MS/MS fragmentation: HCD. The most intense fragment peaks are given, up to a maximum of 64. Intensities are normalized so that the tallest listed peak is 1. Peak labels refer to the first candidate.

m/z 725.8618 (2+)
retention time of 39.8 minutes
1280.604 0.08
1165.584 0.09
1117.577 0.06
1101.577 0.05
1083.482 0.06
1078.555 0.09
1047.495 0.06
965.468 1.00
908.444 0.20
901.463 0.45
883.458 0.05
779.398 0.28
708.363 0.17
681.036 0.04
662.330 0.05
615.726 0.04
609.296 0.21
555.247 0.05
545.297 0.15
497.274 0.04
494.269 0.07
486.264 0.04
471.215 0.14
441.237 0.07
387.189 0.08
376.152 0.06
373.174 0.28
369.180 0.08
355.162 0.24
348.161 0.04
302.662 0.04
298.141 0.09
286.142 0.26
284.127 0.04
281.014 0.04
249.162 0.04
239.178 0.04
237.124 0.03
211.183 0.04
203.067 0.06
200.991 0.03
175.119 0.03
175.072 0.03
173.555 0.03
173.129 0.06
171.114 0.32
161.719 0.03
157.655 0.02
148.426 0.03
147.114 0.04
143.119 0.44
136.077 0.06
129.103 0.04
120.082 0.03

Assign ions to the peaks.
y1 +K (147.11); y4 +M[Oxidation]SI (494.27); y5 +D (609.30); y6 +V (708.36); y7 +A (779.40); y8 +E (908.44); y9 +G (965.47); y10 +L (1078.56); y11 +S (1165.58); y12 +D (1280.60); b2 +AV (171.11); b3 +D (286.14); b4 +S (373.17); b5 +L (486.26); y1-H2O (129.10); y5-CH4SO (545.30); y9-CH4SO (901.46); b4-H2O (355.16); a2 (143.12); DS-CO internal (175.07); DS internal (203.07); M[Oxidation]SI internal (348.16); SLGE internal (387.19)

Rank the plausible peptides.
* AVDSLGEAVDM[Oxidation]SIK - very high, 99%

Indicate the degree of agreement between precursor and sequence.
Theoretical m/z 725.8583; mass error +4.8 ppm.